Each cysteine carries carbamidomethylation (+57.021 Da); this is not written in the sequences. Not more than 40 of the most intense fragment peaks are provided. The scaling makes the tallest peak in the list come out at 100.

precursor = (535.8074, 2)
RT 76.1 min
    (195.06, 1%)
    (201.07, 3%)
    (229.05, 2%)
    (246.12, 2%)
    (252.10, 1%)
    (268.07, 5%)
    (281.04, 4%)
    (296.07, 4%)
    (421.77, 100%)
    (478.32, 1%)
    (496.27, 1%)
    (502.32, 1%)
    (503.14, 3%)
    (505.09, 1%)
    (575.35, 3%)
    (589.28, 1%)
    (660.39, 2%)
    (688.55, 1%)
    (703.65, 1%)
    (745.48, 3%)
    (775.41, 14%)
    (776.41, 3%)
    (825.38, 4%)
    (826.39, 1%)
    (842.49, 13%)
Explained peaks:
575.35	y5
745.48	y7
842.49	y8
421.77	y8++
229.05	b2
496.27	b5
825.38	y8-NH3
201.07	a2
826.39	y8-NH3 isotope
What it could be:
- DLPGIDIVTK	0.99
Modifications: none; Elemental formula: C48H83N11O16; Monoisotopic mass: 1069.6019 Da; Mass error: -1.6 ppm; Intensity explained: 74%; Cleavages seen: 3 of 9; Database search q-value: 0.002; Taxon: Mesomycoplasma hyopneumoniae; Observed mass: 1069.600 Da

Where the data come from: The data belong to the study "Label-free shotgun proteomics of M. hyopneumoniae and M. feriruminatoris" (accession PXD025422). Species in the dataset: Mesomycoplasma hyopneumoniae 232 and Mycoplasma feriruminatoris. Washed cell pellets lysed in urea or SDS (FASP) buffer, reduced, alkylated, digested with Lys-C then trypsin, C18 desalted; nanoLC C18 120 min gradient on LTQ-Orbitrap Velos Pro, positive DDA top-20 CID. Recorded for this sample: strain: 232; material: cells; medium: Hayflick medium without glucose with 0.5% sodium pyruvate; time: 48 h growth. Digested with trypsin. Acquisition details: instrument LTQ Orbitrap Velos, fragmentation CID. Low-resolution MS/MS; allow 0.5 m/z on fragment masses.